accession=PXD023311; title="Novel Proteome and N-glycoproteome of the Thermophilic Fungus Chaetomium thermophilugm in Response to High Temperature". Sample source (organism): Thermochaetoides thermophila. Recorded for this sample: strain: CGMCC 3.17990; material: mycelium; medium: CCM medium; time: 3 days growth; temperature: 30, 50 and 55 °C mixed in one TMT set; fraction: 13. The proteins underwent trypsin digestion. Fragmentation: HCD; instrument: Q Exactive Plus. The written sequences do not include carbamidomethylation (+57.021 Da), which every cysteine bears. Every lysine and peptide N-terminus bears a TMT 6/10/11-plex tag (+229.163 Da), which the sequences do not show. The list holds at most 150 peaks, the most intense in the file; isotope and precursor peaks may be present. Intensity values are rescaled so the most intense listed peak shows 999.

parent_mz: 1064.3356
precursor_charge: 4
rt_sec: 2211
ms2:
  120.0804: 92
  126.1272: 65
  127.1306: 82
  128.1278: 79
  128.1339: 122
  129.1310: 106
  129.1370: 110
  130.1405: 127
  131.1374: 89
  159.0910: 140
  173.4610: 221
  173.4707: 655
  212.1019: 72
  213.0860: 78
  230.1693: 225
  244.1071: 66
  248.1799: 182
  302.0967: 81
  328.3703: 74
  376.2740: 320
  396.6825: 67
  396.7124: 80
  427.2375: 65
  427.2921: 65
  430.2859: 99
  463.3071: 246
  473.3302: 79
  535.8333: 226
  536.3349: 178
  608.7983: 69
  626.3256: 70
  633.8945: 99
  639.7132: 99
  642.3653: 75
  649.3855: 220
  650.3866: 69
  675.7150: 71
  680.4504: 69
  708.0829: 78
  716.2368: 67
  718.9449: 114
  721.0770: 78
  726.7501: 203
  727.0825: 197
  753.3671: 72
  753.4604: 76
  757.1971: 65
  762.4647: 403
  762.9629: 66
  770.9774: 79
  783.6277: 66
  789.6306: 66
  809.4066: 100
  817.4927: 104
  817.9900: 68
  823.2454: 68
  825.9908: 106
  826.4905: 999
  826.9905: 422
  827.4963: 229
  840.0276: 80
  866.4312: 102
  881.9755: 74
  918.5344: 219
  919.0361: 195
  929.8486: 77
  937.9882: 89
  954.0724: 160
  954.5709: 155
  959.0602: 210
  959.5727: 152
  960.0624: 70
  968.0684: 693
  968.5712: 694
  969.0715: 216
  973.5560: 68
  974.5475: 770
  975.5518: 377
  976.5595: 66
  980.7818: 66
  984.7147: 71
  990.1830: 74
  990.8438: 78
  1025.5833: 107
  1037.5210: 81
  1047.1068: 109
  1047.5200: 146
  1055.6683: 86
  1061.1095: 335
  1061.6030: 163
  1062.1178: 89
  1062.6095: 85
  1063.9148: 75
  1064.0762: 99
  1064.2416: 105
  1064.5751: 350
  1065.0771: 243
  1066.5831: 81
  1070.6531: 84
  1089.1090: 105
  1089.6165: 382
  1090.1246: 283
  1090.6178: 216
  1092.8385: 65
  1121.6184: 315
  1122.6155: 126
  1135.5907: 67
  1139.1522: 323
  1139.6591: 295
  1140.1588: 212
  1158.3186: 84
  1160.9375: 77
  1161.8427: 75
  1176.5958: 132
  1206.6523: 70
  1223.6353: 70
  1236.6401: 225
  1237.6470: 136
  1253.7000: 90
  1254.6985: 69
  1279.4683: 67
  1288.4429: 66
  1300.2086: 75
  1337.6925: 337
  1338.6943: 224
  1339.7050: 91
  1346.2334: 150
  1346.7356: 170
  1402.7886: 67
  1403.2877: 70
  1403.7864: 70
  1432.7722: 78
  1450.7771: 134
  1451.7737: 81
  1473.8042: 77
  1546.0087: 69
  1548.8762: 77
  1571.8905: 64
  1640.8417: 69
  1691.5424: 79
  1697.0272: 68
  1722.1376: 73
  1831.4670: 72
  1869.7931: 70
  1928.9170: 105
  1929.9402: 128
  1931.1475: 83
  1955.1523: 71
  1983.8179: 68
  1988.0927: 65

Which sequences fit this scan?
SIPDAKPVGLSQPSVWGVLDGELITDFPDIWSK (confident, 99%)

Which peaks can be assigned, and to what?
826.49 = b12++, 974.55 = y6, 968.57 = b15++ M+1, 968.07 = b15++, 826.99 = b12++ M+1, 762.46 = y4, 1089.62 = b17++, 975.55 = y6 M+1, 1337.69 = y9, 1061.11 = b16++, 1139.15 = b18++, 376.27 = y1, 1121.62 = y7, 1139.66 = b18++ M+1, 1090.12 = b17++ M+1, 463.31 = y2, 827.50 = b12++ M+2, 535.83 = b6++, 230.17 = cleaved tag, 1236.64 = y8, 1338.69 = y9 M+1, 649.39 = y3, 918.53 = b14++, 1090.62 = b17++ M+2, 969.07 = b15++ M+2, 1140.16 = b18++ M+2, 959.06 = b15-H2O++, 919.04 = b14++ M+1, 536.33 = b6++ M+1, 1346.74 = b22++ M+1, 1061.60 = b16++ M+1, 1346.23 = b22++, 159.09 = immonium W, 1237.65 = y8 M+1, 1450.78 = y10, 130.14 = reporter ion, 1122.62 = y7 M+1, 128.13 = reporter ion, 718.94 = b10++, 129.14 = reporter ion, 129.13 = reporter ion, 817.49 = b12-H2O++, 430.29 = b2, 633.89 = b8++, 120.08 = immonium F, 1339.71 = y9 M+2, 131.14 = reporter ion, 1070.65 = b6, 127.13 = reporter ion, 302.10 = internal DGE, 1451.77 = y10 M+1, 128.13 = reporter ion, 1432.77 = y10-H2O, 213.09 = internal PD, 753.46 = b11-H2O++, 642.37 = b4, 1403.29 = b23++ M+1, 1403.79 = b23++ M+2, 626.33 = internal PSVWGV, 650.39 = y3 M+1, 817.99 = b12-H2O++ M+1, 1402.79 = b23++, 244.11 = internal WG, 976.56 = y6 M+2, 126.13 = reporter ion

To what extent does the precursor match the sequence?
Theoretical m/z 1064.3381; mass error -2.3 ppm.

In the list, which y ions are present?
y1, y2, y3, y4, y6, y7, y8, y9 and y10.

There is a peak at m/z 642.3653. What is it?
The signal at m/z 642.3653 is annotated b4: the first 4 residues (SIPD), charge 1+.